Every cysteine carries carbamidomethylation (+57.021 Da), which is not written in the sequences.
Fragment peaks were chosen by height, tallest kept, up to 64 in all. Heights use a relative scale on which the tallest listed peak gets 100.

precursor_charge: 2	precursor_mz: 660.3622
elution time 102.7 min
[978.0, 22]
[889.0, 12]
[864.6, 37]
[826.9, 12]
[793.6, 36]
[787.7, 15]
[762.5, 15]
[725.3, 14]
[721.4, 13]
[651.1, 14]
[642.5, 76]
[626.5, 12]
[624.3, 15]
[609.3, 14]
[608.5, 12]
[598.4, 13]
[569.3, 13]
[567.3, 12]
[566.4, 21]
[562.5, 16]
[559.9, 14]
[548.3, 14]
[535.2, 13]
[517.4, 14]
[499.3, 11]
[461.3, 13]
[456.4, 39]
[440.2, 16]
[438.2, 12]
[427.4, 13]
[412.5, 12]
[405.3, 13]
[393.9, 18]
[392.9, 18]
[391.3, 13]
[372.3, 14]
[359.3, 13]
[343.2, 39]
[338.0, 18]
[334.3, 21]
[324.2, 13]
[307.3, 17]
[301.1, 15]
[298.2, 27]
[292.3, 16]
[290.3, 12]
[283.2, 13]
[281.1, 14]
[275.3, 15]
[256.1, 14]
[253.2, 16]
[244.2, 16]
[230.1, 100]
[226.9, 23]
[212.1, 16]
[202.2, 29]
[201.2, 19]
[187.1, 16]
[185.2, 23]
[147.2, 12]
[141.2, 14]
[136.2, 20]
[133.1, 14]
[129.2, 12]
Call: DNLLAILEYQK
Match confidence: 99%
Modifications: none
Elemental formula: C60H98N14O19
Monoisotopic mass: 1318.7133 Da
Error: -2.6 ppm
Share of listed intensity explained: 30%
Source protein: ABC transporter, ATP-binding protein (DR_2134, Q9RSJ0)
Species: Deinococcus radiodurans
Observed mass: 1318.710 Da
Residues whose order the peaks leave open: D1-N2, I6-Y9
Explained peaks: 129.2 y1-H2O; 136.2 imm Y; 147.2 y1; 202.2 a2; 212.1 b2-H2O; 230.1 b2; 275.3 y2; 343.2 b3; 438.2 y3 or b4-H2O; 456.4 b4; 793.6 y6; 864.6 y7

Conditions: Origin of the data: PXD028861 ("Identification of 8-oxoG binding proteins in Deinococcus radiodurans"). The sample derives from Deinococcus radiodurans R1 = ATCC 13939 = DSM 20539. The protease here was trypsin. Frag. method: HCD. Fragment masses are of low resolution, good to about 0.5 m/z.